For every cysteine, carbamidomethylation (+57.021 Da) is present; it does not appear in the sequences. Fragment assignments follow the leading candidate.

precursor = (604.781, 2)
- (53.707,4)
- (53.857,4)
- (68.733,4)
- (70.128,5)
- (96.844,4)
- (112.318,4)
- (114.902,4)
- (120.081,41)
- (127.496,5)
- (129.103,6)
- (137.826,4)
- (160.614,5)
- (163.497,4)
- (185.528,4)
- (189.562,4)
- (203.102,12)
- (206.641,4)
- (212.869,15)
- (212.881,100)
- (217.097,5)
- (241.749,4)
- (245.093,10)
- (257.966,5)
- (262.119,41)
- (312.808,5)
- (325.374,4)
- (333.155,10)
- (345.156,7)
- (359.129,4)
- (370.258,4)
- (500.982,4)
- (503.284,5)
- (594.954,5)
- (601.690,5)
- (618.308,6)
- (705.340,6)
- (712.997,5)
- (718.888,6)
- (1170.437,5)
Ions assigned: 503.284 y5+ | 618.308 y6+ | 705.340 y7+ | 262.119 b2+ | 333.155 b3+ | 129.103 y1-H2O+ | 245.093 b2-NH3+ | 120.081 Imm-F
Interpretation: FNAGNSDGGELK
Match confidence: fairly confident, 90%
Monoisotopic mass: 1207.5469 Da | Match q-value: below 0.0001 | Organism: Cryptococcus neoformans | Order taken from the database: F1-N2, G4-N5, G8-K12

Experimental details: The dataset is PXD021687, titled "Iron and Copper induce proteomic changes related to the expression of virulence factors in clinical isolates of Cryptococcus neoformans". The sample material stems from Cryptococcus neoformans VNI. Experimental condition: strain: clinical isolate 2807 (VNI); material: cytoplasmic protein extract of yeast cells; medium: minimal medium. Proteolysis: trypsin. Spectra from Q Exactive HF.